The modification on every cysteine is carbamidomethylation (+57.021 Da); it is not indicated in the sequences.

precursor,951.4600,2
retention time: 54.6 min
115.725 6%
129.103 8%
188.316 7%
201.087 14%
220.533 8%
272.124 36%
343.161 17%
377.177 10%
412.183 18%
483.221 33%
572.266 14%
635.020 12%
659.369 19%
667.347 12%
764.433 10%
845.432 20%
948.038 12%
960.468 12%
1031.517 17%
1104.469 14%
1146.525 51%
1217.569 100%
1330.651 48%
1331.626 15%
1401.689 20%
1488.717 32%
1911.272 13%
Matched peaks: 659.369 -> y5; 845.432 -> y7; 960.468 -> y8; 1031.517 -> y9; 1146.525 -> y10; 1217.569 -> y11; 1330.651 -> y12; 1401.689 -> y13; 1488.717 -> y14; 201.087 -> b2; 272.124 -> b3; 343.161 -> b4; 572.266 -> b7; 483.221 -> b6-H2O; 667.347 -> b8-H2O
Match: AEAAASALADADADLEERL
Est. probability: 99%
Close rivals: nothing close
PTMs: none
Formula: C78H128N22O33
Calculated mass: 1900.9014 Da
Precursor mass error: +2.1 ppm
Share of listed intensity explained: 77%
Cleavages seen: 12 of 18
Source protein: Charged multivesicular body protein 2a (CHMP2A, O43633)

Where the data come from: The sample was sourced from Homo sapiens. The experiment used HCD for fragmentation.